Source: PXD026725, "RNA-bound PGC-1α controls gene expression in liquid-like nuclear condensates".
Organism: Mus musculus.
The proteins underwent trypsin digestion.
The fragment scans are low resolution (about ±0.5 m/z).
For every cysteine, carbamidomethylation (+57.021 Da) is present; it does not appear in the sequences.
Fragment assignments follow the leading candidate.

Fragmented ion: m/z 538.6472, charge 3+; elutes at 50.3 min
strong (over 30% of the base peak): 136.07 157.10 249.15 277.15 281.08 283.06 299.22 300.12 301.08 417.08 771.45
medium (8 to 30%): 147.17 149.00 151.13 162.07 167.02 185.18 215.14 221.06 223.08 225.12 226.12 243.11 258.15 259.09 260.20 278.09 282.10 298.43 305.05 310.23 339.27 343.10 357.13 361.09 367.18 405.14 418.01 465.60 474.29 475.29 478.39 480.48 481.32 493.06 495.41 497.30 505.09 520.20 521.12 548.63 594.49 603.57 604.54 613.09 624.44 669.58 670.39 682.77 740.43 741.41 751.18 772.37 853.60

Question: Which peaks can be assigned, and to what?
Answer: 136.07 imm(Y); 147.17 y1; 249.15 a2; 259.09 b2-H2O; 260.20 y2; 277.15 b2; 548.63 y9++; 603.57 y5; 613.09 y10++; 740.43 y6; 751.18 y12++; 853.60 y7

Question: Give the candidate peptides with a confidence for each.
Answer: LYLENKIHTLELK
Est. probability: 99%

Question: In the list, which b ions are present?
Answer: b2.